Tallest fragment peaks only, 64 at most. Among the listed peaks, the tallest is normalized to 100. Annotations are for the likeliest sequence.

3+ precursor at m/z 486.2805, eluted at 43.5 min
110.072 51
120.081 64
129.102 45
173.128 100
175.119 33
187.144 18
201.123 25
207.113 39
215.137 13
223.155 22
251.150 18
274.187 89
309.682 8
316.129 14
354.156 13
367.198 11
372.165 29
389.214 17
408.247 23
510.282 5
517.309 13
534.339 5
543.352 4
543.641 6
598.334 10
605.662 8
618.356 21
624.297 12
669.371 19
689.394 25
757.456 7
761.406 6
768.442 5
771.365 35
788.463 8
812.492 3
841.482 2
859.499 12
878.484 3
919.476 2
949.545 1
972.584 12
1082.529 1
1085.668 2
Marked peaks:
175.12	y1 +R
274.19	y2 +V
389.21	y3 +D
517.31	y4 +K
618.36	y5 +T
309.68	y5++
689.39	y6 +A
788.46	y7 +V
859.50	y8 +A
972.58	y9 +L
1085.67	y10 +I
408.25	y11+++ +H
372.17	b3 +SFH
598.33	b5 +IL
669.37	b6 +A
768.44	b7 +V
841.48	y8-H2O
354.16	b3-H2O
207.11	a2
223.16	internal HI-CO
251.15	internal HI
110.07	H immonium
120.08	F immonium
Possible sequences:
1. SFHILAVATKDVR (0.99)
Formula: C66H109N19O18 | Calculated mass: 1455.8198 Da | Cleavages seen: 11 of 12 | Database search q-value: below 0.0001 | Source protein: Nucleoporin SEH1 (Seh1l, Q8R2U0) | Location: 234-246 | Species: Mus musculus | Residues the ladder does not order: S1-F2

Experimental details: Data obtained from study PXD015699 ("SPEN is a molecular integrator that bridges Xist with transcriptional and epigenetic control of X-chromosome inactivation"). Biological source: Mus musculus. Experimental condition: material: nuclear extract; extract: GFP-trap immunoprecipitate. Peptides were generated by digestion with trypsin. Run on Q Exactive HF-X, fragmented with HCD.